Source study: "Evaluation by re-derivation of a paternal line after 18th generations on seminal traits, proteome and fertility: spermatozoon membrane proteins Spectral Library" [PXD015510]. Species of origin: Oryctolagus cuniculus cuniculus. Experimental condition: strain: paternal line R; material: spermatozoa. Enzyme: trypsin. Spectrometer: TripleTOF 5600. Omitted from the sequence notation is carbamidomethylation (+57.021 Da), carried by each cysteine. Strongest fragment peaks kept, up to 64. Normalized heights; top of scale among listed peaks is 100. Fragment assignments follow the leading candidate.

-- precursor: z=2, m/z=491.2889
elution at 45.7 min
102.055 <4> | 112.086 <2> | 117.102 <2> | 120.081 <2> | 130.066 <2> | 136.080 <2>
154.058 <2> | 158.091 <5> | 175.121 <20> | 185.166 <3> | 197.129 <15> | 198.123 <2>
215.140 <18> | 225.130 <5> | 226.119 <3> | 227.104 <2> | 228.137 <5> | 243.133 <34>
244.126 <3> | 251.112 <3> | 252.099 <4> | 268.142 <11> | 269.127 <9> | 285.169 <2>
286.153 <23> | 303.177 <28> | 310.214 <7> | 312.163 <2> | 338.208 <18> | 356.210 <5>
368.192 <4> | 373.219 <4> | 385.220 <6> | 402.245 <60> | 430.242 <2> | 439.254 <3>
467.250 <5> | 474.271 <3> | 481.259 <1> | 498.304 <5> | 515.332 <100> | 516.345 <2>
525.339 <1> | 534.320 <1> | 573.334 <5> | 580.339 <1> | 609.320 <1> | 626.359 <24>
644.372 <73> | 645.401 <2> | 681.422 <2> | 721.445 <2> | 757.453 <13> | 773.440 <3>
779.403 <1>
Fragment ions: [(175.12, "y1 +R"), (303.18, "y2 +Q"), (402.25, "y3 +V"), (515.33, "y4 +L"), (644.37, "y5 +E"), (757.45, "y6 +L"), (338.21, "b3 +(-17.03)-QLL"), (467.25, "b4 +E"), (580.34, "b5 +L"), (158.09, "y1-NH3"), (285.17, "y2-H2O"), (286.15, "y2-NH3"), (385.22, "y3-NH3"), (498.30, "y4-NH3"), (626.36, "y5-H2O"), (197.13, "a2"), (310.21, "a3"), (439.25, "a4"), (215.14, "internal-LE-CO"), (243.13, "internal-LE"), (102.06, "imm. E"), (112.09, "imm. R-NH3")]
What it could be: {"(-17.03)-QLLELVQR": "secure, 99%"}
Formula: C44H76N12O13
Calculated mass: 980.5655 Da
Precursor mass error: -2.3 ppm
Explained intensity: 82%
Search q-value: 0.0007
Source protein: Angiopoietin 4 (ANGPT4, G1TZR4)
Residues: 246-253
Measured neutral mass: 980.563 Da
Order not shown by the fragments: Q1-L2